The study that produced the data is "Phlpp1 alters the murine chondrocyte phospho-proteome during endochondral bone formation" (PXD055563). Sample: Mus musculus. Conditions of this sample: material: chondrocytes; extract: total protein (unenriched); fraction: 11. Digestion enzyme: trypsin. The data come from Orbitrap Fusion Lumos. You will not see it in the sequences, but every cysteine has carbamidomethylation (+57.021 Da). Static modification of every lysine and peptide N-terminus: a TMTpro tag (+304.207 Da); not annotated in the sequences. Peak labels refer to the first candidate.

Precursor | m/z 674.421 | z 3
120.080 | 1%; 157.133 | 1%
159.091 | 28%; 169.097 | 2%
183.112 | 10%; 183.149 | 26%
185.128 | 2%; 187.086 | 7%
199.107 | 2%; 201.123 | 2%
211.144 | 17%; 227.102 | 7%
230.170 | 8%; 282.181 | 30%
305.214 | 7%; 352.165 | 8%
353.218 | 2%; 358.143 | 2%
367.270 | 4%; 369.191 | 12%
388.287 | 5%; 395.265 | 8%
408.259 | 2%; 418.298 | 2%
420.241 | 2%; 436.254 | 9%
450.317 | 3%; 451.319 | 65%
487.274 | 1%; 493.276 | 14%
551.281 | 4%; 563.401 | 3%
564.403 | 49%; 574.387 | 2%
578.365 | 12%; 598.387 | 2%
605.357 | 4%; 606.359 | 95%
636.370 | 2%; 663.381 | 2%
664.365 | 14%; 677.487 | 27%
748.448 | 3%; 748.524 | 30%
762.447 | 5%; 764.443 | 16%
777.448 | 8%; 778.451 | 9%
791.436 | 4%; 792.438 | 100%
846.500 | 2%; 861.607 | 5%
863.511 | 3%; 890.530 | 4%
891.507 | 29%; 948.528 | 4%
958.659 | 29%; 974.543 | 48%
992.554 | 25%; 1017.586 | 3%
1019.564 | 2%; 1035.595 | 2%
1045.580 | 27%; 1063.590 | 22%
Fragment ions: 451.319 = y1 +K | 564.403 = y2 +L | 677.487 = y3 +L | 748.524 = y4 +A | 861.607 = y5 +I | 958.659 = y6 +P | 436.254 = b1 +M | 493.276 = b2 +G | 606.359 = b3 +L | 792.438 = b4 +W | 891.507 = b5 +V | 992.554 = b6 +T | 1063.590 = b7 +A | 974.543 = b6-H2O | 1045.580 = b7-H2O | 408.259 = a1 | 578.365 = a3 | 764.443 = a4 | 863.511 = a5 | 1035.595 = a7 | 157.133 = internal-IA-CO | 169.097 = internal-AP | 183.112 = internal-VT-H2O | 183.149 = internal-PI-CO | 185.128 = internal-IA | 201.123 = internal-VT | 211.144 = internal-PI | 282.181 = internal-API | 353.218 = internal-APIA | 395.265 = internal-PIAL | 159.091 = imm W | 305.214 = tag ion
First choice: MGLWVTAPIALLK
Estimated confidence: very strong, 99%
Formula: C84[13C]14H163N17[15N]4O21S
Theoretical neutral mass: 2020.2404 Da
Explained intensity: 84%
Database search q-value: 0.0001
Species: Mus musculus
Precursor neutral mass: 2020.241 Da